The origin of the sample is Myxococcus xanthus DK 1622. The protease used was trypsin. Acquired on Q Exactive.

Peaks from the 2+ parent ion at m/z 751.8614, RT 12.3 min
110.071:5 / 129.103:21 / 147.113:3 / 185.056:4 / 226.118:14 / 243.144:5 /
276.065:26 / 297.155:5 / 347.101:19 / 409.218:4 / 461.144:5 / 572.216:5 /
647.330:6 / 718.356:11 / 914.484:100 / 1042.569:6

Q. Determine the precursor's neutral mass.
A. 1501.708 Da, the result of (m/z minus 1.00728) times 2.

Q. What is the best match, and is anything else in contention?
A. C[Carbamidomethyl]DANKPVAHTSFR
Confidence: 0.99
Next best: -

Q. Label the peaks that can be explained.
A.
- 110.07: imm H
- 243.14: NK internal
- 276.07: b2
- 347.10: b3
- 409.22: y3
- 461.14: b4
- 572.22: b5-NH3
- 647.33: y5
- 718.36: y6
- 914.48: y8
- 1042.57: y9

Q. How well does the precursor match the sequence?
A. The deviation from the calculated m/z of 751.8621 is -0.9 ppm.

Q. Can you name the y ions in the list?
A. y3, y5, y6, y8 and y9.

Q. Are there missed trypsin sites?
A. No site was missed.